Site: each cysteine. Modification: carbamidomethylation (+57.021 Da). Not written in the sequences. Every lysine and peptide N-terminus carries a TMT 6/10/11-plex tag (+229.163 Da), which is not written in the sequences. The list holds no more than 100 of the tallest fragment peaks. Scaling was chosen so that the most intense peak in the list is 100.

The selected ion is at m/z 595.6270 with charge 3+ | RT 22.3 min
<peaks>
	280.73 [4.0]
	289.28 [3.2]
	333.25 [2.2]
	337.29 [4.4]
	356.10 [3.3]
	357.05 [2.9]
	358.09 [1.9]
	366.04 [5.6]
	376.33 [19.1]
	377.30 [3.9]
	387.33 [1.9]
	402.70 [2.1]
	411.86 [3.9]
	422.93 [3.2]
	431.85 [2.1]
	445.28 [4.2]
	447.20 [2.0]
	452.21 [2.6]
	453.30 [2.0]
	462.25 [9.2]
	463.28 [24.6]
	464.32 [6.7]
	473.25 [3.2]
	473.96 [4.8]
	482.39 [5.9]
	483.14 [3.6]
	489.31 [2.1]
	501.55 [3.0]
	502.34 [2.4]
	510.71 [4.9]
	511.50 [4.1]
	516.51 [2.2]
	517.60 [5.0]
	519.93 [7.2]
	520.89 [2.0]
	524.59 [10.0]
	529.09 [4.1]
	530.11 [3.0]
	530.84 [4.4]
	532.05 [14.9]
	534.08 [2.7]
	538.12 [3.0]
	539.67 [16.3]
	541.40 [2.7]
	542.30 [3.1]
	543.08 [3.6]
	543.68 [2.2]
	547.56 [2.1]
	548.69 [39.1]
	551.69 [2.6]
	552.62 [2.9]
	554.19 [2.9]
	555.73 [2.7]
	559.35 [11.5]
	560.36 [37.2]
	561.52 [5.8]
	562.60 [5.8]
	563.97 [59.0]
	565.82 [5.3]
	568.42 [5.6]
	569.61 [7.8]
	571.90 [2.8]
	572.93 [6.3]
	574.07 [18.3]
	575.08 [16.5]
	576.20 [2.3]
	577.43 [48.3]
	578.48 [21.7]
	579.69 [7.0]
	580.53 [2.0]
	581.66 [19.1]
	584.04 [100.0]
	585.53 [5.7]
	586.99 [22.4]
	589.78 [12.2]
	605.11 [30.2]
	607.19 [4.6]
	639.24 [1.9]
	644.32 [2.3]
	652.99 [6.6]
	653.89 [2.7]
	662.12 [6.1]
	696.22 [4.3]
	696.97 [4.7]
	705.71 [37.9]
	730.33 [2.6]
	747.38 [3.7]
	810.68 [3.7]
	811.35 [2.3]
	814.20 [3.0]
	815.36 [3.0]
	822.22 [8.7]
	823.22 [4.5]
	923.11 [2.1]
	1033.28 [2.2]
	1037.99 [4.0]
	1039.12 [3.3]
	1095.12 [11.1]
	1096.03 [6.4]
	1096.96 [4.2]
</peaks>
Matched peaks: 376.33 (y1 +K), 463.28 (y2 +S), 577.43 (y3 +N), 747.38 (y5 +GL), 447.20 (b2 +GC), 607.19 (b3 +C), 822.22 (b5 +SQ), 462.25 (b6²⁺ +T), 548.69 (b8²⁺ +DG), 605.11 (b9²⁺ +L), 705.71 (b11²⁺ +NS), 559.35 (y3-H2O), 560.36 (y3-NH3), 539.67 (b8-H2O²⁺ or b8-NH3²⁺), 377.30 (y1 M+1), 464.32 (y2 M+1), 561.52 (y3-NH3 M+1), 578.48 (y3 M+1), 823.22 (b5 M+1)
Best candidate: GCCSQTDGLNSK (99%)
Share of listed intensity explained: 38% | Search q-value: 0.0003 | Source protein: Serine-protein kinase ATM (ATM, Q13315) | Position in protein: 197-208

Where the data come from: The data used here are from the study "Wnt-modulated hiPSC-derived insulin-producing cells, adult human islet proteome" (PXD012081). Biological source: Homo sapiens. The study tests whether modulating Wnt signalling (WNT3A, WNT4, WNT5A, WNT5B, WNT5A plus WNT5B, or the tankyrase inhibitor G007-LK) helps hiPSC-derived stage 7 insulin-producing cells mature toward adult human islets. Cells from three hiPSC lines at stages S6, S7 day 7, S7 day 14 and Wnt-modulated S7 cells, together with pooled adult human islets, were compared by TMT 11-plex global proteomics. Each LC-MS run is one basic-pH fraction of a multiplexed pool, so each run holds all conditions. The sample: run type: fraction series; material: hiPSC-derived pancreatic endocrine cells and adult pancreatic islets (mixed in TMT pool); extract: basic pH reversed-phase peptide fraction. The protease here was trypsin. Setup: Orbitrap Fusion, CID. Expect fragment mass errors of up to 0.5 m/z.